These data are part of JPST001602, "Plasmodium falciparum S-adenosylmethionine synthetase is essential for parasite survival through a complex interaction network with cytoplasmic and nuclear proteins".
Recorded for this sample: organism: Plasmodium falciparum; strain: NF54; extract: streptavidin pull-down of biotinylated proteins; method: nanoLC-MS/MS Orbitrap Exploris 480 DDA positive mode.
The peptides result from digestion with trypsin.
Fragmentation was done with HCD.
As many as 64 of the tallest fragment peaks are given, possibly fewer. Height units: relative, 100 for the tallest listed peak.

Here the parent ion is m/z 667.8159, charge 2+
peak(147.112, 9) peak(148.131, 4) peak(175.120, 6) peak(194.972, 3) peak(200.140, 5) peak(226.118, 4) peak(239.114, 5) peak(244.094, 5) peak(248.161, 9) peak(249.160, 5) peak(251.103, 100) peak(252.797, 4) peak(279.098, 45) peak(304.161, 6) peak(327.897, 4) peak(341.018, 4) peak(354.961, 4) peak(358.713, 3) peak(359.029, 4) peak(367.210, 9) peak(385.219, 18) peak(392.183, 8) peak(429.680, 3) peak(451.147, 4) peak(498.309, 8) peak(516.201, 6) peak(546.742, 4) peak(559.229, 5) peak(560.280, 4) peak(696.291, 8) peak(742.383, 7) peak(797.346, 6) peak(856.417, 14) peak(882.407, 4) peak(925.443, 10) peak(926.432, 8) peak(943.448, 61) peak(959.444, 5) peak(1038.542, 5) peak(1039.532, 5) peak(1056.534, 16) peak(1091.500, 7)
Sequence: DYISNEDIHTK [99%]
Mods: none; Theoretical neutral mass: 1333.6150 Da; Share of listed intensity explained: 73%; Bonds covered: 8 of 10; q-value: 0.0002; Observed mass: 1333.617 Da; Residues the ladder does not order: D1-Y2, E6-D7
Assigned peaks:
peak(147.112, 9)(y1) peak(148.131, 4)(?) peak(175.120, 6)(?) peak(194.972, 3)(?) peak(200.140, 5)(?) peak(226.118, 4)(?) peak(239.114, 5)(internal HT) peak(244.094, 5)(internal NE) peak(248.161, 9)(y2) peak(249.160, 5)(?) peak(251.103, 100)(a2) peak(252.797, 4)(?) peak(279.098, 45)(b2) peak(304.161, 6)(?) peak(327.897, 4)(?) peak(341.018, 4)(?) peak(354.961, 4)(?) peak(358.713, 3)(?) peak(359.029, 4)(?) peak(367.210, 9)(y3-H2O) peak(385.219, 18)(y3) peak(392.183, 8)(b3) peak(429.680, 3)(?) peak(451.147, 4)(?) peak(498.309, 8)(y4) peak(516.201, 6)(?) peak(546.742, 4)(?) peak(559.229, 5)(?) peak(560.280, 4)(?) peak(696.291, 8)(?) peak(742.383, 7)(y6) peak(797.346, 6)(?) peak(856.417, 14)(y7) peak(882.407, 4)(?) peak(925.443, 10)(y8-H2O) peak(926.432, 8)(y8-NH3) peak(943.448, 61)(y8) peak(959.444, 5)(?) peak(1038.542, 5)(?) peak(1039.532, 5)(?) peak(1056.534, 16)(y9) peak(1091.500, 7)(?)